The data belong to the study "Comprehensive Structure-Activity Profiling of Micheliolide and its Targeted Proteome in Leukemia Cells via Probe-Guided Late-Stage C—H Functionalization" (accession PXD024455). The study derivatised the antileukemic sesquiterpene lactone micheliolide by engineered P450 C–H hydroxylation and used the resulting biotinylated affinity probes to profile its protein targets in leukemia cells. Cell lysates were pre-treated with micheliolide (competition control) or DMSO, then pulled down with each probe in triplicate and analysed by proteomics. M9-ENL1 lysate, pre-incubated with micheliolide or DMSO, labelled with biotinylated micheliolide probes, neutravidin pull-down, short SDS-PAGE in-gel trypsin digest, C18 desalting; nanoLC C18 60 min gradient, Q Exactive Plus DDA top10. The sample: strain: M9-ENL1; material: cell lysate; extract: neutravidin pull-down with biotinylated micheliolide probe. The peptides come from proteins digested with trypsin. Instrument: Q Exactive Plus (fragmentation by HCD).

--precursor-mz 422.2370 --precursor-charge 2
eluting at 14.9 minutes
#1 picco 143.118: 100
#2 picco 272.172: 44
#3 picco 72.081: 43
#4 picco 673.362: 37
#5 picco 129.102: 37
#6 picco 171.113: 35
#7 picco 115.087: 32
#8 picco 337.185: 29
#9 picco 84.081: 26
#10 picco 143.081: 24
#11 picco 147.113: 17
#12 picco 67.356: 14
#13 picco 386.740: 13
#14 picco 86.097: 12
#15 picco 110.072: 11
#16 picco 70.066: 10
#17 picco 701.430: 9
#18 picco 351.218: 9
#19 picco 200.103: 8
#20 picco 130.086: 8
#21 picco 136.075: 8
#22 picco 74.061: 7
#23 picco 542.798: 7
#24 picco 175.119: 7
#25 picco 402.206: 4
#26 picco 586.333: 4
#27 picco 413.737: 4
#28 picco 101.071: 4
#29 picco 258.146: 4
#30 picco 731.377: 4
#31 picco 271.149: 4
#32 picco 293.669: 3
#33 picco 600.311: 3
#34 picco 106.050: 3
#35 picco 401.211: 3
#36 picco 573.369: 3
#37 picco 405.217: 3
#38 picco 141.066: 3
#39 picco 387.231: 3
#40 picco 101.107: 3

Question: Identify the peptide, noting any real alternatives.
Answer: AVSGKEPR (high)

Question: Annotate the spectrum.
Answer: y1 (175.119) | y2 (272.172) | y3 (401.211) | y5 (586.333) | y5^2+ (293.669) | y6 (673.362) | y6^2+ (337.185) | b2 (171.113) | b3 (258.146) | a2 (143.118) | imm P (70.066) | imm V (72.081) | imm K-17 (84.081) | imm K (101.107)